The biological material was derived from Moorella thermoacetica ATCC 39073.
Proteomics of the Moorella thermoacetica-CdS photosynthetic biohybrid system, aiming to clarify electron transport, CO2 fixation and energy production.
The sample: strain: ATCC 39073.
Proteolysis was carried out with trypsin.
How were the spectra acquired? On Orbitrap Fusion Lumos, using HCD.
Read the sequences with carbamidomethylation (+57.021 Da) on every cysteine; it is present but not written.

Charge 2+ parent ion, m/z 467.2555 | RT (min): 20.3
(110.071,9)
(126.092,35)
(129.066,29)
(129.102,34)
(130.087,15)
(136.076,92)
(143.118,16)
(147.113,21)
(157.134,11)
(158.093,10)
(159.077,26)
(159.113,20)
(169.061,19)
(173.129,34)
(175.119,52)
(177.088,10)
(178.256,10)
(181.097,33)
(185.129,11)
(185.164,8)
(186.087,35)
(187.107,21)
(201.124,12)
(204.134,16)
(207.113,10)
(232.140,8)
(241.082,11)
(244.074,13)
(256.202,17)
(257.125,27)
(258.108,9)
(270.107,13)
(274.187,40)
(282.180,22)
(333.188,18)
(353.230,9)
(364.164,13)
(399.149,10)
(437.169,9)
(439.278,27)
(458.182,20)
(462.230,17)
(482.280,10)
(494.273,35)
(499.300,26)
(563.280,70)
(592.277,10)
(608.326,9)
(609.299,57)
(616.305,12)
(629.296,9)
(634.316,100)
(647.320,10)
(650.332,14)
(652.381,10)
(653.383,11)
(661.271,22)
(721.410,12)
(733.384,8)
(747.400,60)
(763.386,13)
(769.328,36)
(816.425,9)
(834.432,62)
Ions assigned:
mz,ion
634.32,y6
563.28,y5
834.43,y8
747.40,y7
175.12,y1
282.18,b3-H2O
187.11,b2
159.11,a2
333.19,y3
462.23,y4
616.31,y6-H2O
158.09,y1-NH3
816.43,y8-H2O
Best candidate: VSLATEASR - very high
Formula: C38H68N12O15
Precursor mass error: +4.0 ppm
Bonds covered: 7 of 8
Order not shown by the fragments: A7-S8